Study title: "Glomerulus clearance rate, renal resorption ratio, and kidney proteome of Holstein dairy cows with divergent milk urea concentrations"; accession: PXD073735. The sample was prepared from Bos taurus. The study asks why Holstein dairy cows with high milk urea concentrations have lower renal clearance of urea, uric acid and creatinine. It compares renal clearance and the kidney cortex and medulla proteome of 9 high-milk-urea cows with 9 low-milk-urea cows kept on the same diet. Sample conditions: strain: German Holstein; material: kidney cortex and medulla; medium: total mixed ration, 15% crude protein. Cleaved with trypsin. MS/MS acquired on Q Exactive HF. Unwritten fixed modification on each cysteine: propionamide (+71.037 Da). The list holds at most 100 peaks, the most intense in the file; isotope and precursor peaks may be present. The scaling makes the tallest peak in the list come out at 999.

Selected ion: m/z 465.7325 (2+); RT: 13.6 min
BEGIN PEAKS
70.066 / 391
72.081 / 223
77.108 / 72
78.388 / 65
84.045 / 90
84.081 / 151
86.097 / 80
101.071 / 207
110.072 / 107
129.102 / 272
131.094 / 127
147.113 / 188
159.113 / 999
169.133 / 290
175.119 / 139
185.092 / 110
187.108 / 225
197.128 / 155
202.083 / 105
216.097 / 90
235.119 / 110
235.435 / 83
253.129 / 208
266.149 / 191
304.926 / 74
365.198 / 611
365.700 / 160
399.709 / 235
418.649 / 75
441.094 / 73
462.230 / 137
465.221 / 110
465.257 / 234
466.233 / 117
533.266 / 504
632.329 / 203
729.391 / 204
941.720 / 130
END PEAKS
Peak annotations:
175.119: y1
462.230: y4
533.266: y5
632.329: y6
729.391: y7
365.198: y7++
202.083: b3
399.709: y8-H2O++
70.066: imm(P)
72.081: imm(V)
84.045: imm(E-H2O)
365.700: y7++ iso1
Candidate: GGSPVAEASR (high)
Modified residues: none; Calculated monoisotopic mass: 929.4567 Da; Error: -6.7 ppm; Matched intensity: 40%; Backbone bonds with an ion: 5 of 9; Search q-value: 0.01; Protein: NADH:ubiquinone oxidoreductase subunit V3 (NDUFV3, A0A3Q1N7L1); Organism: Bos taurus; Measured neutral mass: 929.450 Da; Stretches of unproven order: G1-S3, E7-S9